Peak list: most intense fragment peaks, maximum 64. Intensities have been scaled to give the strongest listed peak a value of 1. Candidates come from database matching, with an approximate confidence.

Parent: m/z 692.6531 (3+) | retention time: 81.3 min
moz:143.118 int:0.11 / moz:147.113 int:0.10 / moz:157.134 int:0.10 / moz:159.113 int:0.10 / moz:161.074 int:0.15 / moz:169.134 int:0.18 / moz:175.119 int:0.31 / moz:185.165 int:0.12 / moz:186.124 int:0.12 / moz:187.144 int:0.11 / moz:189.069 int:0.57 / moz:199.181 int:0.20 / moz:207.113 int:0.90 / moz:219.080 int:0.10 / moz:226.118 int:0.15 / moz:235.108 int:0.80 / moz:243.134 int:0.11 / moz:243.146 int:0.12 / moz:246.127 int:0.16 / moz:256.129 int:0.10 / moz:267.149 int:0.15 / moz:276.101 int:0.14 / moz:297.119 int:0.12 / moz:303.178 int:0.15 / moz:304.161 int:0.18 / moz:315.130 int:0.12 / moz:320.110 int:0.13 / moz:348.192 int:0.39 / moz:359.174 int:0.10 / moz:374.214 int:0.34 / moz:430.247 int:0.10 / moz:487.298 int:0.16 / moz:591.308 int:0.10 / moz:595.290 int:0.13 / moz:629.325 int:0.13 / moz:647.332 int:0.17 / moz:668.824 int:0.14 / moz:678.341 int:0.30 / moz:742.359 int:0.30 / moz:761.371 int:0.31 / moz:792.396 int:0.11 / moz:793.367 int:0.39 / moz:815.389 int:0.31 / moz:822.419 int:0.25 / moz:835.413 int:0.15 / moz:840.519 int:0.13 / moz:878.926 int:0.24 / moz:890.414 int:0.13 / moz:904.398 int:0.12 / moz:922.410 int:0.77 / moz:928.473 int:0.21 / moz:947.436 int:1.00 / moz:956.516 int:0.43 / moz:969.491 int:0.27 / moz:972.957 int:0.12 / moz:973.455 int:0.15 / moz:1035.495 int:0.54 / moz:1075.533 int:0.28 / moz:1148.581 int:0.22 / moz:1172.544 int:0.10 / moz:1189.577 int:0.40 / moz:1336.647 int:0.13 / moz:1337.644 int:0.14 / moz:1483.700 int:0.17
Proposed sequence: MGMSSVFFNKGENC(cam)IAAGR, probability 0.99
Mods: carbamidomethylation on C14
Elemental formula: C87H138N26O27S3
Monoisotopic mass: 2074.9387 Da
Share of listed intensity explained: 40%
Cleavages seen: 16 of 18
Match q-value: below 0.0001
Organism: Dicentrarchus labrax
Observed mass: 2074.937 Da
Order taken from the database: S5-V6, A17-G18
Assigned peaks: [(175.119, "y_1"), (303.178, "y_3"), (374.214, "y_4"), (487.298, "y_5"), (647.332, "y_6"), (761.371, "y_7"), (890.414, "y_8"), (947.436, "y_9"), (1075.533, "y_10"), (1189.577, "y_11"), (595.290, "y_11²⁺"), (1336.647, "y_12"), (668.824, "y_12²⁺"), (1483.700, "y_13"), (742.359, "y_13²⁺"), (835.413, "y_15²⁺"), (878.926, "y_16²⁺"), (972.957, "y_18²⁺"), (189.069, "b_2"), (320.110, "b_3"), (1172.544, "y_11-NH3"), (161.074, "a_2"), (276.101, "internal GMS"), (973.455, "y_18²⁺ isotope"), (1337.644, "y_12 isotope")]

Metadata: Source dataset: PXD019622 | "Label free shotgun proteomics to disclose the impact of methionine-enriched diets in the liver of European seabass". Sample source (organism): Dicentrarchus labrax. Sample conditions: material: liver; time: 85 days of feeding. The peptides come from proteins digested with trypsin. Acquisition instrument: Q Exactive.